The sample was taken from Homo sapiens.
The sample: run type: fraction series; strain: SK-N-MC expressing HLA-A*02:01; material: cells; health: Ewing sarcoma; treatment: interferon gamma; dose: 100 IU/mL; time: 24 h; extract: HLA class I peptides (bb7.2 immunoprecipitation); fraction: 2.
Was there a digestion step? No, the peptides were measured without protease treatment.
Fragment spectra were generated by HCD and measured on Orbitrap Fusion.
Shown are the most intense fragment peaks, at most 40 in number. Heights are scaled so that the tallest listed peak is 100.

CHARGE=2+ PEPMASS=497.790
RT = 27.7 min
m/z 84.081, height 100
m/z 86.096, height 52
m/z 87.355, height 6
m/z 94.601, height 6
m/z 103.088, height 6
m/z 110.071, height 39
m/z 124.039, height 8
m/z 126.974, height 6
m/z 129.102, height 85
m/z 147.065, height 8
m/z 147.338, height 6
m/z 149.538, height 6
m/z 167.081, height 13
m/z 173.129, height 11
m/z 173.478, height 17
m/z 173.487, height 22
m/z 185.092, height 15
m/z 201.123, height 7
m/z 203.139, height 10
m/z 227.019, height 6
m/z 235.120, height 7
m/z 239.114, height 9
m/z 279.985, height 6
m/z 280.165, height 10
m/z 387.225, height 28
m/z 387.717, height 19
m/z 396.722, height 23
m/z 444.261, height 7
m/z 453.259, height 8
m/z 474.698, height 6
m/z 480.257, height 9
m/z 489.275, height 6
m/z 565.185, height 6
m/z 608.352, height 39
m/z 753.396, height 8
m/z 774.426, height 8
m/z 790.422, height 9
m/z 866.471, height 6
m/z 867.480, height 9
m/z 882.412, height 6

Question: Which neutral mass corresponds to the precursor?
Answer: The m/z less the proton mass (1.00728), all multiplied by 2, is 993.565 Da.

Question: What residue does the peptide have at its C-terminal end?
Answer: Alanine (A).

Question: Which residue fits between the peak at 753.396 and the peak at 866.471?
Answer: gap=113.075; residue=leucine or isoleucine (L/I); residue mass=113.084

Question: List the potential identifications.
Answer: {"KLQTHPSLA": "99%"}

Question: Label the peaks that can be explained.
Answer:
- 203.139: y2+
- 387.225: y4+
- 753.396: y7+
- 866.471: y8+
- 608.352: b5+
- 396.722: b7++
- 453.259: b8++
- 774.426: b7-H2O+
- 387.717: b7-H2O++
- 444.261: b8-H2O++
- 489.275: p-NH3++
- 480.257: int LQTH
- 84.081: Imm-K-NH3
- 86.096: Imm-L/I
- 110.071: Imm-H

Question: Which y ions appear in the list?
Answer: y2, y4, y7 and y8.

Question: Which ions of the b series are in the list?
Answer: b5, b7 and b8.

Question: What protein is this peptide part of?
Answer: MyoD family inhibitor (MDFI, Q99750), residues 129 to 137.